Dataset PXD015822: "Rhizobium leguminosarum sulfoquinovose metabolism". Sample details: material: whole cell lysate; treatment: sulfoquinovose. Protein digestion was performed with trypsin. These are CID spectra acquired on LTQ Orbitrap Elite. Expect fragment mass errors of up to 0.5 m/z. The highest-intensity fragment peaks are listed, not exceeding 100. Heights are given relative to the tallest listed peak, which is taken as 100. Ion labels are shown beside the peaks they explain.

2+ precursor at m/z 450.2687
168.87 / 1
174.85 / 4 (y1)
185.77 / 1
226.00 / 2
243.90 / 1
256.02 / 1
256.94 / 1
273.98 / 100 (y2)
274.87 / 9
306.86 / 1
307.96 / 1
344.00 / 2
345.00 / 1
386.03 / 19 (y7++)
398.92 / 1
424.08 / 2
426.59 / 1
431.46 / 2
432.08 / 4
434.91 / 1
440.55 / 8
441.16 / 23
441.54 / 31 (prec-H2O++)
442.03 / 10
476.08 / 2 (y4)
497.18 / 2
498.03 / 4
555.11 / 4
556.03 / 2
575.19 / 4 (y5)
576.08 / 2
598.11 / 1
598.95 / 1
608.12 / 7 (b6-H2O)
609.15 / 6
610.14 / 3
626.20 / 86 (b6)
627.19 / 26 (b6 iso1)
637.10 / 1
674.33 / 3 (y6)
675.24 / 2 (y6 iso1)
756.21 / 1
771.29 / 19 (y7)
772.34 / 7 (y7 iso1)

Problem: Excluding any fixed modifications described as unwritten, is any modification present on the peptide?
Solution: None to report.

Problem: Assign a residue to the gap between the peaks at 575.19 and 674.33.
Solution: The gap comes to 99.14. The residue that fits is valine (V), residue mass 99.07.

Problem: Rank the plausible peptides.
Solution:
1. KPVVSDVR (confidence 99%)

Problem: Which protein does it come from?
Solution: Protease-4 (GGE16_000199, A0AAE2MF27, Rhizobium leguminosarum), residues 136 to 143 (other genes whose proteins hold it: 8).

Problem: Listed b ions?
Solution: b6.